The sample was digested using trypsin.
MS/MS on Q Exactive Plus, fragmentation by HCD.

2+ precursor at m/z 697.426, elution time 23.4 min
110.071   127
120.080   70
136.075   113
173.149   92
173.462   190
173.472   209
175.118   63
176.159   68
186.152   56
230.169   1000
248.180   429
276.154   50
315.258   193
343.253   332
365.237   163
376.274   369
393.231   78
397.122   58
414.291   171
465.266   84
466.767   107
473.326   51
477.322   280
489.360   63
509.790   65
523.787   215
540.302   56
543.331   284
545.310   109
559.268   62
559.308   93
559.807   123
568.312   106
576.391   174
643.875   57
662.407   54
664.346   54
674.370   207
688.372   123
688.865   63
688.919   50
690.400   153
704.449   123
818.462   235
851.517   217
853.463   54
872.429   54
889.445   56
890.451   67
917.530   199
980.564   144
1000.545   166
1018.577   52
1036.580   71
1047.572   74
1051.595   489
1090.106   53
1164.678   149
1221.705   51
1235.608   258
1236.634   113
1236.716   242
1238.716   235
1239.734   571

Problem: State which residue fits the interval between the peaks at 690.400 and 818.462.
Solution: The gap comes to 128.062. The residue that fits is glutamine (Q), residue mass 128.059.

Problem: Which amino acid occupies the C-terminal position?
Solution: Lysine [K].

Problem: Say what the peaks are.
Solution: 230.169 [cleaved tag] | 1051.595 [y7] | 376.274 [y1] | 343.253 [b1] | 543.331 [b3] | 477.322 [y2] | 818.462 [b5] | 851.517 [y5] | 917.530 [b6] | 315.258 [a1] | 576.391 [y3] | 414.291 [b2] | 690.400 [b4] | 980.564 [y6] | 704.449 [y4] | 120.080 [imm. F] | 662.407 [a4] | 1018.577 [b7]

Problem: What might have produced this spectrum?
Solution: [TMT6plex]-IAEFQVTK[TMT6plex]
Conf.: 0.99

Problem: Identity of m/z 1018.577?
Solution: mz=1018.577; ion=b7; description=the first 7 residues (IAEFQVT), charge 1+

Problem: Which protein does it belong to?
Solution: asparaginase (CTHT_0061320, G0SFA1, Chaetomium thermophilum), residues 244 to 251.